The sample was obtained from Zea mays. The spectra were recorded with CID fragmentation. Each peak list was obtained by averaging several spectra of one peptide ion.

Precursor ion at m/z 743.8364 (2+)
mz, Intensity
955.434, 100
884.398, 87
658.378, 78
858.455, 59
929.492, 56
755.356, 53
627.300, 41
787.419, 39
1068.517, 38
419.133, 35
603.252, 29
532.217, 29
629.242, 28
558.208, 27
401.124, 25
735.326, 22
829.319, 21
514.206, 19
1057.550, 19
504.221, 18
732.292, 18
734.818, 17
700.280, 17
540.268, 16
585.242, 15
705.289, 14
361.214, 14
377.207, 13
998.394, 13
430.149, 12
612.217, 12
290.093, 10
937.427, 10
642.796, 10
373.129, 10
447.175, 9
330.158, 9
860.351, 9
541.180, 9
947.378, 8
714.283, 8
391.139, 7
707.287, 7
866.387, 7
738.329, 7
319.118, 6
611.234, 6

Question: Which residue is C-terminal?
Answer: Arginine, written R.

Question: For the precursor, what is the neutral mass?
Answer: The calculation (m/z − 1.00728) × 2 returns 1485.658 Da.

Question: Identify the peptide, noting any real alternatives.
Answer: SDSELAEQSYTTR
Confidence in the match: 99%
Could also be: -

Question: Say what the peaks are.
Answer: b3 at 290.093 | internal SEL at 330.158 | y3 at 377.207 | a4 at 391.139 | b4-18 at 401.124 | b4 at 419.133 | a5 at 504.221 | b5-18 at 514.206 | b5 at 532.217 | y4 at 540.268 | b6-18 at 585.242 | b6 at 603.252 | y5 at 627.300 | y11^2+ at 642.796 | b7-18 at 714.283 | b7 at 732.292 | prec-18^2+ at 734.818 | prec-18^2+ iso1 at 735.326 | y6-17 at 738.329 | y6 at 755.356 | b8 at 860.351 | y7-18 at 866.387 | y7 at 884.398 | y8-18 at 937.427 | b9 at 947.378 | y8 at 955.434 | y9 at 1068.517

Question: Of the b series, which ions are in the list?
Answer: b3, b4, b5, b6, b7, b8 and b9.

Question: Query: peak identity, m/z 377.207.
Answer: m/z 377.207 is y3: the last 3 residues (TTR), charge 1+.